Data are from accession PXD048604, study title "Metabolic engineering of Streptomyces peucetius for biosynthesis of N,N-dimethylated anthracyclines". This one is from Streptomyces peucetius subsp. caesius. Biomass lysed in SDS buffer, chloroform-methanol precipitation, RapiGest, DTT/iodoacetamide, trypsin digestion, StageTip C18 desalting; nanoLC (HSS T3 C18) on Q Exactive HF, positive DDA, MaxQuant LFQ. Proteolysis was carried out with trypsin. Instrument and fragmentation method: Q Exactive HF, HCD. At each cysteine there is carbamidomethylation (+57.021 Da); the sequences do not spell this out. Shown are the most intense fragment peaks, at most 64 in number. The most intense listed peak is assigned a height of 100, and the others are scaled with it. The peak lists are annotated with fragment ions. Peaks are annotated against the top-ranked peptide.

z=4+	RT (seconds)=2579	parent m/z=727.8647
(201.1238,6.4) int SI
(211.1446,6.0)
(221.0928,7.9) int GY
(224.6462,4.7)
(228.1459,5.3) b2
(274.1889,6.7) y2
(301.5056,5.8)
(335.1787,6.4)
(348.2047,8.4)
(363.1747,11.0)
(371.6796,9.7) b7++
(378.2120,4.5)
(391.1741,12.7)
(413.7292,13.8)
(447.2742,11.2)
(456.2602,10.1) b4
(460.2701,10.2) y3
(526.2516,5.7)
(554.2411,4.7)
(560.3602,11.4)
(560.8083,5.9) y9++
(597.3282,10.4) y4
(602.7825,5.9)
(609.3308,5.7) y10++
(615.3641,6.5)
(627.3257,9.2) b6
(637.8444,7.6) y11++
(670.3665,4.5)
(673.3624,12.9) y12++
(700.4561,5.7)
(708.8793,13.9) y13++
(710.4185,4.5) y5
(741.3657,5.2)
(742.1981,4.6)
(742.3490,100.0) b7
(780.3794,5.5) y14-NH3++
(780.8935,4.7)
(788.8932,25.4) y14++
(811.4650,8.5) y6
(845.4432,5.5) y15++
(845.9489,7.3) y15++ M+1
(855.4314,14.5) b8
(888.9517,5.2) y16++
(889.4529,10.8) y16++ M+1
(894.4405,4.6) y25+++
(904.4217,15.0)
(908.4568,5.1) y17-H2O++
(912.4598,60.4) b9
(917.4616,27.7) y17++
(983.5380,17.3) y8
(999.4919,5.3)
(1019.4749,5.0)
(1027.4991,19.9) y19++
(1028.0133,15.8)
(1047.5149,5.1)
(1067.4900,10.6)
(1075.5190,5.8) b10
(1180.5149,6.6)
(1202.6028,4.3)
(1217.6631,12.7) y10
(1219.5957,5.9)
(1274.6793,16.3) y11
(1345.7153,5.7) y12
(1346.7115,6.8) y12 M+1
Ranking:
- ARVEGNDIGYGSICAAGPHATTLHWVR (very high)
Mods: only the fixed ones
Calculated mass: 2907.4198 Da
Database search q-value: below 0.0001
Species: Streptomyces peucetius
Measured neutral mass: 2907.430 Da